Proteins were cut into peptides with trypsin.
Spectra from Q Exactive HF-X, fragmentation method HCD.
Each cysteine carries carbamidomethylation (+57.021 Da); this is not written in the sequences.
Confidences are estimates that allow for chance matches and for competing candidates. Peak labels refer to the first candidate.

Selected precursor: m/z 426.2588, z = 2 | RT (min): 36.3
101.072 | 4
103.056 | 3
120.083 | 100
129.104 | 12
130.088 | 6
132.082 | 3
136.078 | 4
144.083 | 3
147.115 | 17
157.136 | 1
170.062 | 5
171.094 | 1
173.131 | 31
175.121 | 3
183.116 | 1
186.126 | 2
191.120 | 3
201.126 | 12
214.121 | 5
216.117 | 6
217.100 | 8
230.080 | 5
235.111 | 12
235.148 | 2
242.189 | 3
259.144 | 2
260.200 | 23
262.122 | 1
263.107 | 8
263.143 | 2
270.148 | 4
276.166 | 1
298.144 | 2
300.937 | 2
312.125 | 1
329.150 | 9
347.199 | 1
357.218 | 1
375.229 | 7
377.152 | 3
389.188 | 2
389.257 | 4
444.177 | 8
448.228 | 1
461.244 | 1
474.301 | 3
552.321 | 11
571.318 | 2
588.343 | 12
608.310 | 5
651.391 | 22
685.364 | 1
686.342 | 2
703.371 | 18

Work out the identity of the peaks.
136.078 [immonium Y] | 173.131 [a2] | 175.121 [y1] | 183.116 [b2-H2O] | 201.126 [b2] | 259.144 [y2-NH3] | 389.257 [y3] | 552.321 [y4] | 651.391 [y5]

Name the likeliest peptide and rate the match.
TVVYITR (near certain)
Likely co-fragmented peptide: FDNVDIK, charge 2, m/z 425.72; its peaks: 147.115 [y1] | 260.200 [y2] | 263.107 [b2] | 375.229 [y3] | 377.152 [b3] | 474.301 [y4] | 588.343 [y5] | 703.371 [y6]